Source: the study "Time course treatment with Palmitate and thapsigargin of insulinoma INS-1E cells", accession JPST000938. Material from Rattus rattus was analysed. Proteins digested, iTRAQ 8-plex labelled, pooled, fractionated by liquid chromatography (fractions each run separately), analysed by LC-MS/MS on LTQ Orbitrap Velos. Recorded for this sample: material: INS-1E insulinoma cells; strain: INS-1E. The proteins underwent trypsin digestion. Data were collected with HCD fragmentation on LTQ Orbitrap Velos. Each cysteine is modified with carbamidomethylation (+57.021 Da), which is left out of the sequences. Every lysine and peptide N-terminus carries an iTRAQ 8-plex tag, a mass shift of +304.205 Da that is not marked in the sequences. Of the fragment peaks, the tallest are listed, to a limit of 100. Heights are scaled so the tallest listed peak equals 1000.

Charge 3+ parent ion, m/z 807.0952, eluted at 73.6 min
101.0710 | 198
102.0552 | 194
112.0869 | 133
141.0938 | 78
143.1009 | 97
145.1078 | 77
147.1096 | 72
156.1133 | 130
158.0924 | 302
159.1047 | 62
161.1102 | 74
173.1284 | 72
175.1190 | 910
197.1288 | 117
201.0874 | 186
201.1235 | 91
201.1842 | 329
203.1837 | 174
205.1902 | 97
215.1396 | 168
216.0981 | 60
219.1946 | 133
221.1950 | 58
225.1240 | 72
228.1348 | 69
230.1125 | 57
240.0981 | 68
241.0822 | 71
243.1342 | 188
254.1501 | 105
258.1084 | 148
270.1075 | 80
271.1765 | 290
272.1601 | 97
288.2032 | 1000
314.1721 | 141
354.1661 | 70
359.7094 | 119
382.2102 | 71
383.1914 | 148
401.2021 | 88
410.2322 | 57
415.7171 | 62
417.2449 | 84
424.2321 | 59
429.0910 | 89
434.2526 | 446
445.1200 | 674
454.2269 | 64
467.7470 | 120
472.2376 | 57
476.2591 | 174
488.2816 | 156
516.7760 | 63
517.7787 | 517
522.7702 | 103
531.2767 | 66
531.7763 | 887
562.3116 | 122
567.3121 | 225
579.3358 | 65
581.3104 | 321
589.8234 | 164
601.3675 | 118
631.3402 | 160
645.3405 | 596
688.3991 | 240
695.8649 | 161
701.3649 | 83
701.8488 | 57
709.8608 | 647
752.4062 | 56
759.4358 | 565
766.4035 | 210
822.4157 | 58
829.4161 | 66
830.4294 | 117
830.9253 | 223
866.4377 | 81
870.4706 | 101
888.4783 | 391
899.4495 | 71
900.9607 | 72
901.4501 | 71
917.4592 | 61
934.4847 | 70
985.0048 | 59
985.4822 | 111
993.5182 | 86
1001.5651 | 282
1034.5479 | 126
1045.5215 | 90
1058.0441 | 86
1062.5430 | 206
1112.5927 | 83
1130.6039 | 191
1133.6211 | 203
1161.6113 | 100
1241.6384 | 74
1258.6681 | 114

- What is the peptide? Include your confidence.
  EQRESQVQELEASLAELR
How sure: 99%

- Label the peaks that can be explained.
  101.0710 immonium Q, 102.0552 immonium E, 112.0869 immonium R-NH3, 158.0924 y1-NH3, 173.1284 int SL-CO, 175.1190 y1, 201.0874 int EA, 201.1235 int SL, 215.1396 int EL-CO, 216.0981 int SQ, 225.1240 int EL-H2O, 228.1348 int QV, 230.1125 int QE-CO, 240.0981 int QE-H2O, 243.1342 int EL, 254.1501 int ASL-H2O, 258.1084 int QE, 271.1765 y2-NH3, 272.1601 int ASL, 288.2032 y2, 314.1721 int LEA, 359.7094 b3^2+, 401.2021 int LEAS, 415.7171 b4-NH3^2+, 417.2449 y3, 424.2321 b4^2+, 434.2526 b1, 467.7470 b5^2+, 488.2816 y4, 522.7702 b6-H2O^2+, 531.7763 b6^2+, 562.3116 b2, 581.3104 b7^2+, 601.3675 y5, 645.3405 b8^2+, 688.3991 y6, 709.8608 b9^2+, 759.4358 y7, 766.4035 b10^2+, 822.4157 b11-NH3^2+, 830.4294 b4-NH3, 830.9253 b11^2+, 866.4377 b12^2+, 870.4706 y8-H2O, 888.4783 y8, 900.9607 b13-H2O^2+, 901.4501 b13-NH3^2+, 917.4592 b5-NH3, 934.4847 b5, 985.0048 y17-NH3^2+, 993.5182 y17^2+, 1001.5651 y9, 1034.5479 a6, 1045.5215 b6-NH3, 1062.5430 b6, 1112.5927 y10-H2O, 1130.6039 y10, 1133.6211 a7, 1161.6113 b7, 1241.6384 y11-NH3, 1258.6681 y11

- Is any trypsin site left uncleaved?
  The count is 1, after R3.

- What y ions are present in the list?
  y1, y2, y3, y4, y5, y6, y7, y8, y9, y10, y11 and y17.

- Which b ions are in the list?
  b1, b2, b3, b4, b5, b6, b7, b8, b9, b10, b11 and b12.